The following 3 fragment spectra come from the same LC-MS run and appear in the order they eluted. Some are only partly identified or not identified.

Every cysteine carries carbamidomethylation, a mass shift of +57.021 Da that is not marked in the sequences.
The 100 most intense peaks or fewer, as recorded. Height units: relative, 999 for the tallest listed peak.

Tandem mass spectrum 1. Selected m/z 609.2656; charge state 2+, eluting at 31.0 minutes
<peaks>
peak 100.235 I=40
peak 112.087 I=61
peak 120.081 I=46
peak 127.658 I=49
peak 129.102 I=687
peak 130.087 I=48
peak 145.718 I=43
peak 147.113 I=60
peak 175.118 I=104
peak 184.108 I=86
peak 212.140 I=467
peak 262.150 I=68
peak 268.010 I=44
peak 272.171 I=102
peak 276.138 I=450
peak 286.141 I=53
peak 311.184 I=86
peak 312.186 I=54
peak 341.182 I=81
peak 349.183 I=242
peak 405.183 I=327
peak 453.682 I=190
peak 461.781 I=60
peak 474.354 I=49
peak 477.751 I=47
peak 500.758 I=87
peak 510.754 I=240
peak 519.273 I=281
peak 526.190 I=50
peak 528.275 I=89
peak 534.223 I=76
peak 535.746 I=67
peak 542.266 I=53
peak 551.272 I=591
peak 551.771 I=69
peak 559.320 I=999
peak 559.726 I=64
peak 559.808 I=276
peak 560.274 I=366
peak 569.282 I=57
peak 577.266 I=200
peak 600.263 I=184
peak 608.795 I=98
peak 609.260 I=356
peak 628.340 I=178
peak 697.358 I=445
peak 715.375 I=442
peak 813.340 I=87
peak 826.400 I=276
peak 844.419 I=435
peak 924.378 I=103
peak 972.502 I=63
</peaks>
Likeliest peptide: M(+15.99)KESS(+79.97)PLSSR, probability 0.95
Theoretical neutral mass: 1216.5159 Da
Observed mass: 1216.517 Da
Peak annotations: 112.087 imm(R-17); 175.118 y1; 212.140 b2-64; 262.150 y2; 276.138 b2; 341.182 b3-64; 349.183 y3; 405.183 b3; 535.746 y9^2; 559.320 y5; 560.274 precursor-98^2; 577.266 precursor-64^2; 600.263 precursor-18^2; 609.260 precursor^2; 628.340 y6-98; 715.375 y7-98; 844.419 y8-98; 924.378 y8-18; 972.502 y9-98

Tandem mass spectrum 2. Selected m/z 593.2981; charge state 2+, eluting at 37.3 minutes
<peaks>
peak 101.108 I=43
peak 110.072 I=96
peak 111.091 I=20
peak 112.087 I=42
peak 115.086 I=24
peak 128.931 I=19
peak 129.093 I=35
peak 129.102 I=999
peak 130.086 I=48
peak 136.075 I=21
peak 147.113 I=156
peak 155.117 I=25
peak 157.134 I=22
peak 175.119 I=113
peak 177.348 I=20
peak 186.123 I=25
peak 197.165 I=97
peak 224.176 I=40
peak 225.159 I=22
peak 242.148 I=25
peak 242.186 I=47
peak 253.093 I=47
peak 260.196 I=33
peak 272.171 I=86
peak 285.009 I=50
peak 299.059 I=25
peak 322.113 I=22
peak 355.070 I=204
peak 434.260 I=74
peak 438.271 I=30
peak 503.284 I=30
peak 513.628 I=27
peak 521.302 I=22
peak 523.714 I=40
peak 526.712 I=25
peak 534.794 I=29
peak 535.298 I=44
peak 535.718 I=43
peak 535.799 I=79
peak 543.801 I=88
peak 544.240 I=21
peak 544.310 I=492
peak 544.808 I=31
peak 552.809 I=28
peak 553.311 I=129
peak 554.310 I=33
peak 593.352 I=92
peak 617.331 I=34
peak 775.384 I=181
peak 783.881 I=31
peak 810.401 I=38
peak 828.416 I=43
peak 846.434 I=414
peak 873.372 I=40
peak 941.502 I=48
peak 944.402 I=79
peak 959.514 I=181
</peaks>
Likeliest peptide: KLAGTNS(+79.97)SSLK, probability 0.75; else KLAGT(+79.97)NSSSLK, probability 0.15
Too few site-determining ions to place the modification firmly.
Observed mass: 1184.582 Da
Peak annotations for the first candidate: 101.108 a1; 129.102 y1-18; 130.086 y1-17; 147.113 y1; 224.176 b2-18; 225.159 b2-17; 242.148 int LAG; 242.186 b2; 260.196 y2; 434.260 y4; 503.284 y5-98; 544.310 precursor-98^2; 544.808 precursor-98^2 isotope; 617.331 y6-98; 775.384 y8-98; 828.416 b9-98; 846.434 y9-98; 873.372 y8; 941.502 b10-98; 944.402 y9; 959.514 y10-98

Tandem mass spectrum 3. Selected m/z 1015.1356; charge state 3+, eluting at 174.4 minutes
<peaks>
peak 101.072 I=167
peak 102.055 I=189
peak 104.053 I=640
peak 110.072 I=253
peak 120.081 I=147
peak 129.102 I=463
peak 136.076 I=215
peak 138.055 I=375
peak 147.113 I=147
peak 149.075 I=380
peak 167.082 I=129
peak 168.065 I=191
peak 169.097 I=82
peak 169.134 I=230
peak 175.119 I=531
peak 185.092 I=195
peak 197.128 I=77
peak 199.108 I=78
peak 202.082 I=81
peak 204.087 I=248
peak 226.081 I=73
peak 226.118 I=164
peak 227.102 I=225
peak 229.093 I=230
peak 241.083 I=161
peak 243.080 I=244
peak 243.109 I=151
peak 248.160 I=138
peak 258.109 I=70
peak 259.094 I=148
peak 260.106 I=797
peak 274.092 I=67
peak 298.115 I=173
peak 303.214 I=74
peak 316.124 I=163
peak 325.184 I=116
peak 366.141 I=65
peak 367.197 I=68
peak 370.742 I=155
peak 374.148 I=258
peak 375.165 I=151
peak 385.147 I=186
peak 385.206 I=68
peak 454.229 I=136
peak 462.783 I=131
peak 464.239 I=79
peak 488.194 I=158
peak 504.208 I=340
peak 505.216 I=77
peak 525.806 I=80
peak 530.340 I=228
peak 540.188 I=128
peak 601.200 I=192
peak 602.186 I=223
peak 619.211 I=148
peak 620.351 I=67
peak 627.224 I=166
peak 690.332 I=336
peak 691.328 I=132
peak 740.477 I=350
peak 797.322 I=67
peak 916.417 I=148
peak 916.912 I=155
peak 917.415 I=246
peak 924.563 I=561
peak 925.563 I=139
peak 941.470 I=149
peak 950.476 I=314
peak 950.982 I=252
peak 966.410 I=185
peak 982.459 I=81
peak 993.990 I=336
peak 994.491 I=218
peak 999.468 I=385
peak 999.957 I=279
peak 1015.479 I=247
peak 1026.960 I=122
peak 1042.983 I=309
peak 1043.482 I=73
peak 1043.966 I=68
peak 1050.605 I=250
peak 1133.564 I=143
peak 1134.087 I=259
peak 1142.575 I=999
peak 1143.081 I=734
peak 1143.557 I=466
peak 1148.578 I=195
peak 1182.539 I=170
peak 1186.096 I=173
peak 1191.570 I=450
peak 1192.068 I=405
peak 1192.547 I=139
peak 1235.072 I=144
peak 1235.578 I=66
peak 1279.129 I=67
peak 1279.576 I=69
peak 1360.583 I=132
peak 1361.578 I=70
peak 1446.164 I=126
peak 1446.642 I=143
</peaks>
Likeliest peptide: MQNNSSPSISPNTSFTSDGS(+79.97)PSPLGGIKR, probability 0.99
Theoretical neutral mass: 3042.3754 Da
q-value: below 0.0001
Observed mass: 3042.385 Da
Peak annotations: 101.072 imm(Q); 104.053 imm(M); 120.081 imm(F); 167.082 int SP-18; 175.119 y1; 185.092 int SP; 202.082 int NS; 229.093 int NN; 243.080 b2-17; 243.109 int QN; 260.106 b2; 298.115 int NNS-18; 303.214 y2; 316.124 int NNS; 325.184 int PLGG; 370.742 y7^2; 374.148 b3; 385.206 int SPSI; 462.783 y9^2; 488.194 b4; 525.806 y11-98^2; 530.340 y5; 740.477 y7; 924.563 y9; 925.563 y9 isotope; 950.476 y19-98^2; 950.982 y19-98^2 isotope; 993.990 y20-98^2; 994.491 y20-98^2 isotope; 999.468 y19^2; 1042.983 y20^2; 1043.482 y20^2 isotope; 1050.605 y11-98; 1142.575 y23-98^2; 1143.081 y23-98^2 isotope; 1148.578 y11; 1186.096 y24-98^2; 1191.570 y23^2; 1192.068 y23^2 isotope; 1235.072 y24^2; 1235.578 y24^2 isotope

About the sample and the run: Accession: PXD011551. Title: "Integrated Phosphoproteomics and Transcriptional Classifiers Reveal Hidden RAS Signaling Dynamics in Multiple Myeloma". The sample under study is from Homo sapiens. Recorded for this sample: health: multiple myeloma; strain: MM.1S; extract: phosphopeptide enrichment (Fe3+-IMAC). The peptides result from digestion with trypsin. Instrument used: Q Exactive Plus. Fragmentation used: HCD.